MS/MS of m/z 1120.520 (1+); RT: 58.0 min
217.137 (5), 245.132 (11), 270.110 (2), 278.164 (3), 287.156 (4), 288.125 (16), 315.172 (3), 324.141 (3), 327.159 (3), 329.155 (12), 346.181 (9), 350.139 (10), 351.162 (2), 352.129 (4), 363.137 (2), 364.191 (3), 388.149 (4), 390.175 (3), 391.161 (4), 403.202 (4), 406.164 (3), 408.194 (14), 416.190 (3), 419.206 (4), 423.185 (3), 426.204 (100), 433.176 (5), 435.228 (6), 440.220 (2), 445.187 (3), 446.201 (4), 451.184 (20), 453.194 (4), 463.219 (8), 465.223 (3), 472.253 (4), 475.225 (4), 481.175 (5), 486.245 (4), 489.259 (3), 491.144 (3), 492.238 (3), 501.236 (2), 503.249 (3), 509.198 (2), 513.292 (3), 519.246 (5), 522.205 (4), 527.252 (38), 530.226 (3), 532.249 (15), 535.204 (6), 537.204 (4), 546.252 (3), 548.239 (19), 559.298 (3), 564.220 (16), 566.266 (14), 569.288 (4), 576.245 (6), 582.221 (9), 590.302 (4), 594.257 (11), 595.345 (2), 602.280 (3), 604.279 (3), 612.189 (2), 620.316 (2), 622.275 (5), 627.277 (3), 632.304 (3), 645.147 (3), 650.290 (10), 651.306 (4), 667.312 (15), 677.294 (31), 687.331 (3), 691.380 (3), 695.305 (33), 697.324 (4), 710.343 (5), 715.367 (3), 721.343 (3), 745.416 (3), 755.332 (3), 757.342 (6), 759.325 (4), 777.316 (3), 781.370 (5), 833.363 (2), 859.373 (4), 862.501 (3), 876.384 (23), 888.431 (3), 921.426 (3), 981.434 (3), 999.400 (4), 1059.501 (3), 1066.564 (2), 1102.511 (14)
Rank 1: MLYGETPFY
ID confidence: near certain
PTMs: none | Explained intensity: 56% | Cleavages seen: 6 of 8 | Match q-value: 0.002 | Order not shown by the fragments: M1-L2, F8-Y9
Peak identities:
* 329.155 = y2
* 426.204 = y3
* 527.252 = y4
* 876.384 = y7
* 245.132 = b2
* 408.194 = b3
* 465.223 = b4
* 594.257 = b5
* 695.305 = b6
* 576.245 = b5-H2O
* 677.294 = b6-H2O
* 921.426 = b8-H2O
* 217.137 = a2
* 566.266 = a5
* 667.312 = a6
* 1102.511 = parent-H2O
* 270.110 = int. GET-H2O
* 288.125 = int. GET
* 346.181 = int. TPF
* 350.139 = int. YGE
* 451.184 = int. YGET
* 463.219 = int. LYGE
* 475.225 = int. ETPF

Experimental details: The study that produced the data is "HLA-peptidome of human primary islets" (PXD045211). Source organism: Homo sapiens. Digestion: none; peptides measured without protease treatment. The spectra were recorded on timsTOF SCP.